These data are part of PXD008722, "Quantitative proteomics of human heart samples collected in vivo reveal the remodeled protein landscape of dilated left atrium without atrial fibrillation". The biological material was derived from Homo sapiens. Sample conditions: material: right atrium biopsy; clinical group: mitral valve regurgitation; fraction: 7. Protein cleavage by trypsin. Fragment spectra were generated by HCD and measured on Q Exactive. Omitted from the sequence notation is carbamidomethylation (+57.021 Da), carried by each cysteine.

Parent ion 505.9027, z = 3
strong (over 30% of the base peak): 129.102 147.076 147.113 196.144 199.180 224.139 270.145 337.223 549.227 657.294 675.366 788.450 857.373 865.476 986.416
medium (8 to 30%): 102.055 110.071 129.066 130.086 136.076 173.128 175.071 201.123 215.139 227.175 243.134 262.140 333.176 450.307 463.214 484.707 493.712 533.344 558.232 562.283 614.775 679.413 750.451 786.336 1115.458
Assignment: SSLLEEAEGHSNDK
Estimated confidence: 0.99
Could also be: -
Mods: none | Monoisotopic mass: 1514.6849 Da | Mass error: +0.9 ppm | Intensity explained: 59% | Cleavages seen: 10 of 13 | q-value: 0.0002 | From protein: A-kinase anchor protein SPHKAP (SPHKAP, Q2M3C7) | Species: Homo sapiens
Peak annotations: 102.06 immonium E, 110.07 immonium H, 129.10 y1-H2O, 130.09 y1-NH3, 147.08 a2, 147.11 y1, 173.13 internal SL-CO, 175.07 b2, 199.18 internal LL-CO, 201.12 internal SL, 215.14 internal LE-CO, 227.18 internal LL, 243.13 internal LE, 262.14 y2, 270.15 b3-H2O, 463.21 y4, 484.71 y9-H2O 2+, 493.71 y9 2+, 549.23 y10-H2O 2+, 558.23 y10 2+, 614.78 y11 2+, 657.29 y6, 786.34 y7, 857.37 y8, 986.42 y9, 1115.46 y10